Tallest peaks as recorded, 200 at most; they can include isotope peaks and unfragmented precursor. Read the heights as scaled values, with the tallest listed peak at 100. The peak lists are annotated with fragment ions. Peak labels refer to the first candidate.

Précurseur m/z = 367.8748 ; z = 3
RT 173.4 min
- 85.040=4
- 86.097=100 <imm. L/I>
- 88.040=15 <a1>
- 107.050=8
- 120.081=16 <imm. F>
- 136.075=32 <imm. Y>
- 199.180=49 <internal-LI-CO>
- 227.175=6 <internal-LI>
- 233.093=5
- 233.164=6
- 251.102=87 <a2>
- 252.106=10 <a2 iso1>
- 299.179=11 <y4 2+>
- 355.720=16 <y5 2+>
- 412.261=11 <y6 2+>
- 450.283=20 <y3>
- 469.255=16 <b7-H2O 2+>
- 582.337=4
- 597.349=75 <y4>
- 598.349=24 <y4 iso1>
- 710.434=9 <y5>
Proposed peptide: DYLIFFRK
Assignment confidence: almost certain, 99%
Modified residues: none
Elemental formula: C55H80N12O12
Theoretical neutral mass: 1100.6019 Da
Precursor mass error: +0.6 ppm
Intensity explained: 95%
Protein: histidine kinase (PP_3364, Q88HJ2)
Position in protein: 425-432
Taxon: Pseudomonas putida
Residues the ladder does not order: D1-Y2, F6-K8

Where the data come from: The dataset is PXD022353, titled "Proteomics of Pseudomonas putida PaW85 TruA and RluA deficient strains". The sample was taken from Pseudomonas putida KT2440. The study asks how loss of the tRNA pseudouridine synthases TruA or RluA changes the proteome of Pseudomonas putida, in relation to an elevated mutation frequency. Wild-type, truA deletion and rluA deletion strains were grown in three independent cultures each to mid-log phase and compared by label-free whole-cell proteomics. Sample details: strain: PaW85 (KT2440 isogenic); material: whole cells; genotype: truA deletion; medium: M9 glucose + casamino acids; time: mid-log phase. The enzyme used for digestion was trypsin. Acquisition was done on LTQ Orbitrap XL.